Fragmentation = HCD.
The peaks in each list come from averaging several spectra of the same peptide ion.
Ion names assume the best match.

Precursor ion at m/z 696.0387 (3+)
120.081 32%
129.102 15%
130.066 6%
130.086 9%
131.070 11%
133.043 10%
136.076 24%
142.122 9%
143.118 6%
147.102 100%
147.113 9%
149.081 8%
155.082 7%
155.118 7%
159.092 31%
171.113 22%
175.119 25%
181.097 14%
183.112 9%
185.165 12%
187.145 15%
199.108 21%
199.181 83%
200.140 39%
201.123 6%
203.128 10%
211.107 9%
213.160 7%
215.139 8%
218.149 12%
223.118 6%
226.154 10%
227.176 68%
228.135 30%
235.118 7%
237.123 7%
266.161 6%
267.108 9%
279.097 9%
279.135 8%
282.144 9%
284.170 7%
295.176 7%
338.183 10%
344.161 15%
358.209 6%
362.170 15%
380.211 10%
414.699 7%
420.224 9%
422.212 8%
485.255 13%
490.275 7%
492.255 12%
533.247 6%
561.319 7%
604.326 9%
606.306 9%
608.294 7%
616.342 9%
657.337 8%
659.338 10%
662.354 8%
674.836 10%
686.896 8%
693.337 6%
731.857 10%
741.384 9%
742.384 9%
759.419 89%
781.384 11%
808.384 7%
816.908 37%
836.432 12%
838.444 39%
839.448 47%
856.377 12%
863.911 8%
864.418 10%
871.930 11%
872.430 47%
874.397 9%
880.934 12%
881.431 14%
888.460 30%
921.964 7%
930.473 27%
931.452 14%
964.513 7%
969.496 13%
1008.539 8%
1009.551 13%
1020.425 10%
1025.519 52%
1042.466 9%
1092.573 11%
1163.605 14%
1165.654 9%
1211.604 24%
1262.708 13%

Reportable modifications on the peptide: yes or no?
No, none to report.

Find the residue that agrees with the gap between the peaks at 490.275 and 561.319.
The spacing comes out at 71.044. That corresponds to alanine (A), residue mass 71.037.

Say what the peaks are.
y7 at 759.419, a2 at 199.181, b2 at 227.176, y9 at 1025.519, y15-NH3 2+ at 872.430, y14 2+ at 816.908, imm(W) at 159.092, y8 at 888.460, y16 2+ at 930.473, y1 at 175.119, y10 at 1211.604, y15 2+ isotope at 881.431, y15 2+ at 880.934, y15-H2O 2+ at 871.930, y13 2+ at 781.384, y12 2+ at 731.857, y11 2+ at 674.836, y7 2+ at 380.211, y7-NH3 at 742.384, y10 2+ at 606.306, int(AVNH) at 422.212, y14-NH3 2+ at 808.384, y4 at 490.275, y16-NH3 2+ at 921.964, y5 at 561.319

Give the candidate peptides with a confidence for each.
#1 LLVQAVNHWHEPTAALMR: very strong

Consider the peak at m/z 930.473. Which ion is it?
What appears at m/z 930.473 is y16 2+, namely the last 16 residues (VQAVNHWHEPTAALMR), charge 2+.

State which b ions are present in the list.
b2.

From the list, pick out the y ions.
y1, y4, y5, y7, y8, y9, y10, y11, y12, y13, y14, y15 and y16.

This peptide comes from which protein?
Ribosomal protein uL16 3-hydroxylase (roxA, P27431), residues 81 to 98.